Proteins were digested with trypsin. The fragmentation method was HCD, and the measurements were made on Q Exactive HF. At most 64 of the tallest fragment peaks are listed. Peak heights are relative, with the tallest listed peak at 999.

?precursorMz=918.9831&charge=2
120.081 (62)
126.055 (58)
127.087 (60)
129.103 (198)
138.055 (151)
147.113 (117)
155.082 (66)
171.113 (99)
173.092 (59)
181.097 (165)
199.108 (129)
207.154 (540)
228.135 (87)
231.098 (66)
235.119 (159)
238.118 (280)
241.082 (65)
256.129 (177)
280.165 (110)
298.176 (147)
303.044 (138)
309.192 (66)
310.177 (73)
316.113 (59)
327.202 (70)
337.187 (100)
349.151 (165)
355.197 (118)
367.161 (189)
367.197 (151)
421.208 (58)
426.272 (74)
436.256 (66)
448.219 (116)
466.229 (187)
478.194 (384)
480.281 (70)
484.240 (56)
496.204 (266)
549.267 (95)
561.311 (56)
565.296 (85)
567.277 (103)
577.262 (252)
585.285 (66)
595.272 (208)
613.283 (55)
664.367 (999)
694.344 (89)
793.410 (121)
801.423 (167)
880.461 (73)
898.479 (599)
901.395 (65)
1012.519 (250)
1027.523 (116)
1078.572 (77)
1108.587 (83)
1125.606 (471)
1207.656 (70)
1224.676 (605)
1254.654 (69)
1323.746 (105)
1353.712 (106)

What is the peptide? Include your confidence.
EEGPTVVLNPHPSLGYK (prob. 0.99)

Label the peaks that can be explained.
y6 = 664.367, y11 = 1224.676, y8 = 898.479, y10 = 1125.606, internal GPT-H2O = 238.118, b5-H2O = 496.204, y9 = 1012.519, b6-H2O = 595.272, y1-H2O = 129.103, internal GPT = 256.129, y7 = 801.423, internal PT-H2O = 181.097, internal PH = 235.119, y3 = 367.197, internal PTV = 298.176, internal PT = 199.108, internal GPTV = 355.197, y1 = 147.113, internal PTV-H2O = 280.165, y12 = 1323.746, internal LG = 171.113, b7-H2O = 694.344, internal LN = 228.135, y10-NH3 = 1108.587, internal VVLN = 426.272, y2 = 310.177, y8-H2O = 880.461, y4 = 480.281, internal VLN = 327.202, y11-NH3 = 1207.656, a2 = 231.098, a6 = 585.285, internal GP = 155.082, b2-H2O = 241.082, internal GP-CO = 127.087, b3 = 316.113, internal SLGY = 421.208, b6 = 613.283

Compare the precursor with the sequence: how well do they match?
Calculated m/z: 918.9782; error: +5.4 ppm.

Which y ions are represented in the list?
y1, y2, y3, y4, y6, y7, y8, y9, y10, y11 and y12.